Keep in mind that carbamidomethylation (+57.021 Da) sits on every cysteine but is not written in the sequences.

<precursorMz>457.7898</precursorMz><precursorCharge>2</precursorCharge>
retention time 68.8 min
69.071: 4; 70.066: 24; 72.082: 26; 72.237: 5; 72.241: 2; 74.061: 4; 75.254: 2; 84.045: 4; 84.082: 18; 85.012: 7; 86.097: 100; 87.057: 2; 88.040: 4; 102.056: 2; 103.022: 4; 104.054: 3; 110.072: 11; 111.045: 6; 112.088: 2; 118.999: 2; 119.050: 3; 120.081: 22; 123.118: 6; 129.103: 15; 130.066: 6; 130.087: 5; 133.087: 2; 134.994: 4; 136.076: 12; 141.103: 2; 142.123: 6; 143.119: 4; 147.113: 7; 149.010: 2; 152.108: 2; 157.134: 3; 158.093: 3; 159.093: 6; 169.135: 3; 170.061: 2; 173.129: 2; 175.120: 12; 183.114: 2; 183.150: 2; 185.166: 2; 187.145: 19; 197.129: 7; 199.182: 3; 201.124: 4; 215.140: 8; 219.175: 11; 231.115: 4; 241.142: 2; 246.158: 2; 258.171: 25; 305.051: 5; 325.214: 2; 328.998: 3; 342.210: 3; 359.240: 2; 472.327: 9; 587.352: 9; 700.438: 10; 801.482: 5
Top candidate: ITLDLLAR [secure, 99%]
Formula: C41H75N11O12 | Precursor error: +5.9 ppm | Share of listed intensity explained: 40% | Bonds covered: 7 of 7 | Protein: Branched-chain-amino-acid aminotransferase (ilvE, Q1Q504) | Protein positions: 271-278 | Organism: Kuenenia stuttgartiensis | Order not fixed by the main ion series: none
Peak identities: y1 at 175.120, y2 at 246.158, y3 at 359.240, y4 at 472.327, y5 at 587.352, y6 at 700.438, y7 at 801.482, b2 at 215.140, y1-NH3 at 158.093, y3-NH3 at 342.210, b2-H2O at 197.129, a2 at 187.145, imm. T at 74.061, imm. L/I at 86.097, imm. D at 88.040, imm. R-NH3 at 112.088

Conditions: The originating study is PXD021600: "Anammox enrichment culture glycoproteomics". The study's record names Candidatus Kuenenia stuttgartensis and Candidatus Brocadia sapporoensis. Recorded for this sample: material: enrichment culture biomass. The protease here was trypsin. Note that the data were acquired on Q Exactive with HCD fragmentation.